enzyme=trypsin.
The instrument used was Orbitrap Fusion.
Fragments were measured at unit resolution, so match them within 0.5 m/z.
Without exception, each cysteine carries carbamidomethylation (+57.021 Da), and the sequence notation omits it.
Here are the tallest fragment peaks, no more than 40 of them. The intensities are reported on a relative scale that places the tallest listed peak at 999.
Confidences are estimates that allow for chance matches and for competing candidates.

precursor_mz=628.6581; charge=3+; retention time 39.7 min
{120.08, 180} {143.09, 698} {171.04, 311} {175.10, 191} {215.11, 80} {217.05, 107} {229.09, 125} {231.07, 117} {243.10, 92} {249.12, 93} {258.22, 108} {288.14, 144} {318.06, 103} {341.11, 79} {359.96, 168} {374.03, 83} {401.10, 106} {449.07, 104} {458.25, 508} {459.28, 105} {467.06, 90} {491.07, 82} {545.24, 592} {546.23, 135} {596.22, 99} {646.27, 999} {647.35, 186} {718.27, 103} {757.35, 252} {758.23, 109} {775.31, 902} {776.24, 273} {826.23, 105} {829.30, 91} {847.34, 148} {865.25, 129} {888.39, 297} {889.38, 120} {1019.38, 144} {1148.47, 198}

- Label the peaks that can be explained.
  175.10 y1 +R
288.14 y2 +I
401.10 y3 +I
458.25 y4 +G
545.24 y5 +S
646.27 y6 +T
775.31 y7 +E
888.39 y8 +I
1019.38 y9 +M
1148.47 y10 +E
171.04 b2 +GL
865.25 b8
757.35 y7-H2O
341.11 b4-H2O
718.27 b7-H2O
847.34 b8-H2O
143.09 a2
120.08 immonium F
459.28 y4 iso1
546.23 y5 iso1
647.35 y6 iso1
758.23 y7-H2O iso1
776.24 y7 iso1
889.38 y8 iso1

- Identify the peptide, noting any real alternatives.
  1. GLSTFMVEMIETSGIIR - 0.99

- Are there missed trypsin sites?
  No.

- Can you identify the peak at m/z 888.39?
  m/z 888.39 corresponds to y8, i.e. the last 8 residues (IETSGIIR), charge 1+.

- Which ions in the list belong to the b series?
  b2 and b8.